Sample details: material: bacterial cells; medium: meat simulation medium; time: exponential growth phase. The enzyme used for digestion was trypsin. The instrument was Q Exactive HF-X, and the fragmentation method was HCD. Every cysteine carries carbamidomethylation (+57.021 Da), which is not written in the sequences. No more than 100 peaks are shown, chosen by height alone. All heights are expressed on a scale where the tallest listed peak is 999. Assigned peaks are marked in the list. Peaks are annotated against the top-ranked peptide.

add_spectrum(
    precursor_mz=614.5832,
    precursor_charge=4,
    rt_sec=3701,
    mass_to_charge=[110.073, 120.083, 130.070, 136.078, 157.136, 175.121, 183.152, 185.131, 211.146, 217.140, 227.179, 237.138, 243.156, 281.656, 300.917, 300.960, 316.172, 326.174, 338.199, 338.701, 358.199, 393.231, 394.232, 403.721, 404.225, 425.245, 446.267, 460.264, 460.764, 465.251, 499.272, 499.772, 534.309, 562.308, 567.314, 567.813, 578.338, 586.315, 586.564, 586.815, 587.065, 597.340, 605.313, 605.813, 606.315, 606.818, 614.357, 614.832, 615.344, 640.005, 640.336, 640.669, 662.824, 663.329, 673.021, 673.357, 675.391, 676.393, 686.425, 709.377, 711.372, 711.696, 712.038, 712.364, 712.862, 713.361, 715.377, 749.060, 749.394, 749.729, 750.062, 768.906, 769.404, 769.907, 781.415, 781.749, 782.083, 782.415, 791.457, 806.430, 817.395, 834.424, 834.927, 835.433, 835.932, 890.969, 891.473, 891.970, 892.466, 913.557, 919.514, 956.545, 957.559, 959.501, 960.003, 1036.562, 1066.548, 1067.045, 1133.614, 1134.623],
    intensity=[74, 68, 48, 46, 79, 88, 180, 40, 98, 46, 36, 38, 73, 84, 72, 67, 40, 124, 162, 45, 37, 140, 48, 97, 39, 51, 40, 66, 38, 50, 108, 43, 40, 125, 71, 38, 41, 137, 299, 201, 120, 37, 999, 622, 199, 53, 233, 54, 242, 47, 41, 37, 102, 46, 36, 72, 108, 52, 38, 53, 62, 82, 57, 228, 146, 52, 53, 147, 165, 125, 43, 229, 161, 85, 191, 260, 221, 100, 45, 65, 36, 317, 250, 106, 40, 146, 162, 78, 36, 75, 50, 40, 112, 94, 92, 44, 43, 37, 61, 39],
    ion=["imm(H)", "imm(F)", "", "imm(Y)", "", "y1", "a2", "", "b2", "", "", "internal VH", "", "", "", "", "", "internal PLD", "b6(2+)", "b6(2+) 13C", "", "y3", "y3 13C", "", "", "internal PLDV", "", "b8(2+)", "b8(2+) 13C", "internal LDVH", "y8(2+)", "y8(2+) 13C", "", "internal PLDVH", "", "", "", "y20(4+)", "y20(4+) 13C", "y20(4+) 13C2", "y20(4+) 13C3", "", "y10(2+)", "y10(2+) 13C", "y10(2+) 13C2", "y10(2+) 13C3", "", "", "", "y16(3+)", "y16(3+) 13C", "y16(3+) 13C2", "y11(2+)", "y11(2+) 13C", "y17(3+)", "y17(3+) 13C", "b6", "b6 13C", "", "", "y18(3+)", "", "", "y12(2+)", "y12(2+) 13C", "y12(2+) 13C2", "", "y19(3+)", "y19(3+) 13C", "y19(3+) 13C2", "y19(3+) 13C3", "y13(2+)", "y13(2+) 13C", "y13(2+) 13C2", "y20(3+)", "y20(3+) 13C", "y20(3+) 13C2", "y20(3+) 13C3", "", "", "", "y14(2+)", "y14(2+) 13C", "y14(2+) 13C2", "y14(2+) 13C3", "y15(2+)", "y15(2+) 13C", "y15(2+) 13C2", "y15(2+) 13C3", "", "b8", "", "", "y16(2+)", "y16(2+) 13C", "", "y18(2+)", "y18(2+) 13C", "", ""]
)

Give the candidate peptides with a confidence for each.
  LPLDVHLMIVDPDRYIGDFAR (99%)